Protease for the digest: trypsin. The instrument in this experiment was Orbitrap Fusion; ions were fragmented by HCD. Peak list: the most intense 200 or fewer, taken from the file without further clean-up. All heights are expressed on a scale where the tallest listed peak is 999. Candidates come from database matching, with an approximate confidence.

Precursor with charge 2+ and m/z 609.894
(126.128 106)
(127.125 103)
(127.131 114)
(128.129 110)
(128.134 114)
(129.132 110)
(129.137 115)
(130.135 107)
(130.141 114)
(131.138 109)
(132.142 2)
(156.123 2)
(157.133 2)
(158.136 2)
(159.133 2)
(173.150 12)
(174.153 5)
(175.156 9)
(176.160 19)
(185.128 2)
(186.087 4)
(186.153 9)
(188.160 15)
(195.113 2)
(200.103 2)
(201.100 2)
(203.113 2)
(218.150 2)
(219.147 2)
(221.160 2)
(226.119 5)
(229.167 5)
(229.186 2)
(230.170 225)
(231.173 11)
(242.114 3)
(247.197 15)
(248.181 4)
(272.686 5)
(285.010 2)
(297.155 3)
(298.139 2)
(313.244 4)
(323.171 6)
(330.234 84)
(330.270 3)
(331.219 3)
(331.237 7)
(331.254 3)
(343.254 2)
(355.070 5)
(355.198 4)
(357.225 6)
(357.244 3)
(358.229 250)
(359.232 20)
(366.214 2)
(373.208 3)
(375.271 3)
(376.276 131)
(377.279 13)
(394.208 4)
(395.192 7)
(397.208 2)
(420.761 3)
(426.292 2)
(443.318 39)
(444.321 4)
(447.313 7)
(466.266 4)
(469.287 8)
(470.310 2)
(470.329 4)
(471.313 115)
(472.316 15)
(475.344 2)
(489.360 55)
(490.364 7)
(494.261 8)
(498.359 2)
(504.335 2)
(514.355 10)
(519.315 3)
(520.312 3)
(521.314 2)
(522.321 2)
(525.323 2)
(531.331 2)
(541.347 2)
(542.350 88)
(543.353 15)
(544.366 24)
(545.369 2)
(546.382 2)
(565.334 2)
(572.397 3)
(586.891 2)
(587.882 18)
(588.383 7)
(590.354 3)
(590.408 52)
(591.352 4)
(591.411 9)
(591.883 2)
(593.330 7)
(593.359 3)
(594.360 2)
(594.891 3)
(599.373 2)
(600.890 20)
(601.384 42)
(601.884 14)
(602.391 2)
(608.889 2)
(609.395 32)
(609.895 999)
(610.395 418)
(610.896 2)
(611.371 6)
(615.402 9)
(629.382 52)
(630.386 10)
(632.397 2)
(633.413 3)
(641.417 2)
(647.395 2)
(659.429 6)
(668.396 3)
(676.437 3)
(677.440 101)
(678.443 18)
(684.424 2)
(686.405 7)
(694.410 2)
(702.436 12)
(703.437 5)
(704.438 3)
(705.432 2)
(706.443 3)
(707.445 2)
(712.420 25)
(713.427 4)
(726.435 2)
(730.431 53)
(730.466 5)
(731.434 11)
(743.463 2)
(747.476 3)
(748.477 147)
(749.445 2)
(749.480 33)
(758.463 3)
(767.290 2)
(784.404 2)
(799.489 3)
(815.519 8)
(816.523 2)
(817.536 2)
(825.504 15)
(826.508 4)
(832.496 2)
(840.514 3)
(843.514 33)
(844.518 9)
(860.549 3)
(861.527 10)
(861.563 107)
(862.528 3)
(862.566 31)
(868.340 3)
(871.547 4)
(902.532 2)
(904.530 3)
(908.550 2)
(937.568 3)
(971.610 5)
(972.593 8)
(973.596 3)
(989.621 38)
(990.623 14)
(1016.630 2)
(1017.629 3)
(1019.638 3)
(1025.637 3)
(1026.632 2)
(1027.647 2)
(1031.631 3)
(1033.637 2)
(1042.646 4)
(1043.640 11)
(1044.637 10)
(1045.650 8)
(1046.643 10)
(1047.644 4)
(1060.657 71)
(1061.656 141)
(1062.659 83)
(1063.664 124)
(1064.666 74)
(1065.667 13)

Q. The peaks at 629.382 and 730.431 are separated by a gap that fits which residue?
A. Here the gap is 101.049, a match for threonine (T) with its residue mass of 101.048.

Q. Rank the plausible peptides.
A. (+229.16)-QIASTLK(+229.16)
P(correct): 98%
Close rivals: -

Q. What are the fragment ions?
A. [(609.90, "precursor^2+"), (610.40, "precursor^2+ M+1"), (358.23, "b1"), (230.17, "tag ion"), (748.48, "y5"), (376.28, "y1"), (471.31, "b2"), (129.14, "tag reporter"), (130.14, "tag reporter"), (128.13, "tag reporter"), (127.13, "tag reporter"), (129.13, "tag reporter"), (128.13, "tag reporter"), (131.14, "tag reporter"), (130.14, "tag reporter"), (861.56, "y6"), (126.13, "tag reporter"), (127.13, "tag reporter"), (677.44, "y4"), (542.35, "b3"), (330.23, "a1"), (489.36, "y2"), (730.43, "b5"), (590.41, "y3"), (629.38, "b4"), (601.38, "precursor-NH3^2+"), (443.32, "a2"), (749.48, "y5 M+1"), (843.51, "b6"), (862.57, "y6 M+1"), (712.42, "b5-H2O"), (359.23, "b1 M+1"), (600.89, "precursor-H2O^2+"), (678.44, "y4 M+1"), (472.32, "b2 M+1"), (543.35, "b3 M+1"), (825.50, "b6-H2O"), (601.88, "precursor-NH3^2+ M+1"), (377.28, "y1 M+1"), (702.44, "a5"), (731.43, "b5 M+1"), (231.17, "tag ion M+1"), (514.36, "a3"), (630.39, "b4 M+1"), (844.52, "b6 M+1"), (591.41, "y3 M+1"), (815.52, "a6"), (490.36, "y2 M+1"), (331.24, "a1 M+1"), (659.43, "y4-H2O"), (703.44, "a5 M+1"), (730.47, "y5-H2O"), (713.43, "b5-H2O M+1"), (444.32, "a2 M+1"), (826.51, "b6-H2O M+1"), (704.44, "a5 M+2"), (373.21, "internal-IAST"), (572.40, "y3-H2O"), (185.13, "internal-IA"), (816.52, "a6 M+1"), (132.14, "tag reporter M+1"), (602.39, "precursor-NH3^2+ M+2"), (610.90, "precursor^2+ M+2"), (157.13, "internal-IA-CO"), (525.32, "b3-NH3")]

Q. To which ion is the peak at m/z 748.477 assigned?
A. m/z 748.477 corresponds to y5, i.e. the last 5 residues (ASTLK), charge 1+.

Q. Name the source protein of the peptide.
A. T-complex protein 1 subunit epsilon (CCT5, Q7KKI0), residues 44 to 50; it is shared, with other genes numbering 1.

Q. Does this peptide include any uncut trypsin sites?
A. It has none.